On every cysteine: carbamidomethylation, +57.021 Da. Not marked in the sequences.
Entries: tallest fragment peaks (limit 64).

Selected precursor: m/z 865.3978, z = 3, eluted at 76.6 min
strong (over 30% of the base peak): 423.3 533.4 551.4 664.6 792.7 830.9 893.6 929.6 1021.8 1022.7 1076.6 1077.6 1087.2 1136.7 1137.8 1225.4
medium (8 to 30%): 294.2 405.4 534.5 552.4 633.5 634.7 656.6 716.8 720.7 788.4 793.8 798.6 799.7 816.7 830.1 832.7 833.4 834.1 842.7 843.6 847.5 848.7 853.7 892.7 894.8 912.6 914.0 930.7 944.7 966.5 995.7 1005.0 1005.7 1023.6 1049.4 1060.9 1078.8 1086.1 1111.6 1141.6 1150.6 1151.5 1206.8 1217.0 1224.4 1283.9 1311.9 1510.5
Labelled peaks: {"y2 +FK": 294.2, "y3 +E": 423.3, "y4 +Q": 551.4, "y5 +I": 664.6, "y6 +Q": 792.7, "y7 +T": 893.6, "y8 +Q": 1021.8, "y9 +D": 1136.7, "y10 +F": 1283.9, "b11": 1077.6, "b13(2+) +SM(ox)": 656.6, "b19(2+)": 1022.7, "y3-18": 405.4, "b10-18": 912.6, "b16-18(2+)": 842.7, "y4 13C": 552.4, "y6 13C": 793.8, "b11 13C": 1078.8}
Rank 1: RAGAEGSSN(deam)VFSM(ox)FDQTQIQEFK
Conf.: low
Also possible: RAGAEGSSNVFSM(ox)FDQ(deam)TQIQEFK (very low)
Localization is not certain.
Measured neutral mass: 2593.172 Da

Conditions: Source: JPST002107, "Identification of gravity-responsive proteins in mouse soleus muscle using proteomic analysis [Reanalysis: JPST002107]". Species of origin: Mus musculus. The proteins were cleaved with trypsin. For these measurements the instrument was LTQ Orbitrap Elite and fragmentation was done by CID. Fragment masses are of low resolution, good to about 0.5 m/z.